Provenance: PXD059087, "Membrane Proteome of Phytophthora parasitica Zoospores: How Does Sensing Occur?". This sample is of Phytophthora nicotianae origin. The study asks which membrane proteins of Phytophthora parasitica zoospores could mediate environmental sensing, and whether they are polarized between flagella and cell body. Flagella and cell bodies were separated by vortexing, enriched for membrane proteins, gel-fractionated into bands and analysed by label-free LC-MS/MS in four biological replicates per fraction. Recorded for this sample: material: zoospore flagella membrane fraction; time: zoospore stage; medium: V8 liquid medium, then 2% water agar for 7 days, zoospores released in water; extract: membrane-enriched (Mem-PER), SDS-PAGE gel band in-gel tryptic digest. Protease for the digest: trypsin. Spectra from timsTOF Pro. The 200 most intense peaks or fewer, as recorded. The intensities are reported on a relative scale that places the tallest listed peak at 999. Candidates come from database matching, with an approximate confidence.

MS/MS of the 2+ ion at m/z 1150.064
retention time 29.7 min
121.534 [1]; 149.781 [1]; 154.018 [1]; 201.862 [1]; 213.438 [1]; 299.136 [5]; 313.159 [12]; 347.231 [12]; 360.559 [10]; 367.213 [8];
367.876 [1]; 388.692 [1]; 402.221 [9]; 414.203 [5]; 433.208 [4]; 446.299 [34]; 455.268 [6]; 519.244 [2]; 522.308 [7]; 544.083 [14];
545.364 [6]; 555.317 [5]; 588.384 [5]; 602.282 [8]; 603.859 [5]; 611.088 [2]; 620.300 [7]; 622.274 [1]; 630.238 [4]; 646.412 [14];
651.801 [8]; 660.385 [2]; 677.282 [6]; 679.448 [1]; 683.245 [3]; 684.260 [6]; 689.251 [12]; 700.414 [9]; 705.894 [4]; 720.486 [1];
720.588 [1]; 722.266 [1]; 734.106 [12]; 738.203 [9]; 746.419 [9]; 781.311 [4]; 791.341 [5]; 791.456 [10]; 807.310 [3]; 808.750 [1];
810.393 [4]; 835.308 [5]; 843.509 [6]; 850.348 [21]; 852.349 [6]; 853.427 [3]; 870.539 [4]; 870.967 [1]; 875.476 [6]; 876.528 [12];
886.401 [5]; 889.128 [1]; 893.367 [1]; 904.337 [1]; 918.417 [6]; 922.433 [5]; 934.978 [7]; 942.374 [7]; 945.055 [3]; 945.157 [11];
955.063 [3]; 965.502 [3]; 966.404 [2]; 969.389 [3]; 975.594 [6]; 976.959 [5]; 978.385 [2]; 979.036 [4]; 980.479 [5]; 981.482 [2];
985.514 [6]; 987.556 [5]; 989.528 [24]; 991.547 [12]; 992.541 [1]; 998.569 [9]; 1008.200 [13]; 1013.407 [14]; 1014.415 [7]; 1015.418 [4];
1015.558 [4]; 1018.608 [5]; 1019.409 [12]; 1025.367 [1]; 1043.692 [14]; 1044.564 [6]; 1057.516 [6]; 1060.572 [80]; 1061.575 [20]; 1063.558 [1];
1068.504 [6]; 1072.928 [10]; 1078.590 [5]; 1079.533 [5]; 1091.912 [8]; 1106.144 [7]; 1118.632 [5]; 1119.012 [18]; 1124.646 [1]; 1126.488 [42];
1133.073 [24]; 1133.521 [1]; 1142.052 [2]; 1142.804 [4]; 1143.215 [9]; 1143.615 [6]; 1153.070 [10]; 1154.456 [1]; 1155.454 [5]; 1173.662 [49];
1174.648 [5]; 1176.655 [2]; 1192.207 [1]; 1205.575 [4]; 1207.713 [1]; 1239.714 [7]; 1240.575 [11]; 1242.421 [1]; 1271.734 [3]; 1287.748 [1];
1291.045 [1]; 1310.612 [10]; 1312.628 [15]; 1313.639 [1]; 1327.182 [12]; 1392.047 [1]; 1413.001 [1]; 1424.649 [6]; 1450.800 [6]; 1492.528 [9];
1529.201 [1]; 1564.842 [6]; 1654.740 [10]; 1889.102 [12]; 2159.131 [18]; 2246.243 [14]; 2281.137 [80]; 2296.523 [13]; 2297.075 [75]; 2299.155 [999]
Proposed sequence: AASTTSTDDYILANDNTVVISK (0.90)
Matched intensity: 17%; Observed mass: 2298.113 Da; Order not fixed by the main ion series: A1-S6, D15-N16, I20-K22
Fragment ions: y3 (347.231); y4 (446.299); y5 (545.364); y6 (646.412); y8 (875.476); y9 (989.528); y10 (1060.572); y11 (1173.662); y14 (1564.842); b6 (519.244); b7 (620.300); b9 (850.348); b10 (1013.407); b11 (1126.488); b13 (1310.612); b14 (1424.649); b5-H2O (414.203); b7-H2O (602.282); b10 M+1 (1014.415); b10 M+2 (1015.418); y10 M+1 (1061.575)